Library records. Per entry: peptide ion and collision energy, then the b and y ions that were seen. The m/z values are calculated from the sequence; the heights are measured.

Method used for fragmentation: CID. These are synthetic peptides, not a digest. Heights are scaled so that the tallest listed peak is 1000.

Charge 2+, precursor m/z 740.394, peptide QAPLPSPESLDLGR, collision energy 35
345.224 : 56 = y_3;
395.209 : 19 = y_7^2;
410.240 : 56 = b_4;
443.735 : 93 = y_8^2;
460.251 : 37 = y_4;
535.777 : 741 = y_10^2;
640.846 : 1000 = y_12^2;
660.367 : 56 = y_6;
676.364 : 37 = y_13^2;
886.463 : 370 = y_8;
973.495 : 37 = y_9;
1070.548 : 796 = y_10;
1135.563 : 19 = b_11;
1280.684 : 185 = y_12

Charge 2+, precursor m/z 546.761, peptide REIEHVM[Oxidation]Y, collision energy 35
283.126 : 50 = y_4^2;
286.151 : 10 = b_2;
329.117 : 190 = y_2;
333.172 : 170 = b_5^2;
382.706 : 290 = b_6^2;
399.235 : 30 = b_3;
428.185 : 80 = y_3;
456.224 : 1000 = b_7^2;
528.278 : 110 = b_4;
565.244 : 40 = y_4;
665.337 : 270 = b_5;
694.286 : 10 = y_5;
764.405 : 390 = b_6

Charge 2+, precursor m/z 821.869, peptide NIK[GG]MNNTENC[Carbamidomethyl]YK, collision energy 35
310.176 : 20 = y_2;
407.674 : 40 = y_6^2;
415.203 : 20 = b_6^2;
464.695 : 30 = y_7^2;
465.727 : 30 = b_7^2;
470.207 : 240 = y_3;
530.248 : 20 = b_8^2;
584.250 : 170 = y_4;
587.269 : 20 = b_9^2;
601.313 : 120 = b_4;
667.285 : 40 = b_10^2;
708.306 : 1000 = y_10^2;
713.292 : 180 = y_5;
715.356 : 80 = b_5;
748.816 : 120 = b_11^2;
764.848 : 410 = y_11^2;
814.340 : 80 = y_6;
928.383 : 120 = y_7;
930.446 : 50 = b_7;
1042.426 : 320 = y_8;
1059.489 : 100 = b_8;
1173.466 : 550 = y_9;
1415.604 : 90 = y_10;
1496.626 : 70 = b_11

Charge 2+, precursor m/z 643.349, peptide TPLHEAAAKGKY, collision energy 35
310.176 : 30 = y_2;
312.192 : 40 = b_3;
367.198 : 100 = y_3;
449.251 : 60 = b_4;
487.756 : 180 = y_9^2;
488.764 : 80 = b_10^2;
495.293 : 70 = y_4;
544.298 : 280 = y_10^2;
552.812 : 1000 = b_11^2;
566.330 : 60 = y_5;
578.293 : 90 = b_5;
592.825 : 130 = y_11^2;
637.367 : 30 = y_6;
649.330 : 20 = b_6;
708.404 : 140 = y_7;
720.367 : 70 = b_7;
791.405 : 120 = b_8;
837.446 : 160 = y_8;
919.500 : 110 = b_9;
974.505 : 150 = y_9;
976.521 : 30 = b_10;
1087.589 : 30 = y_10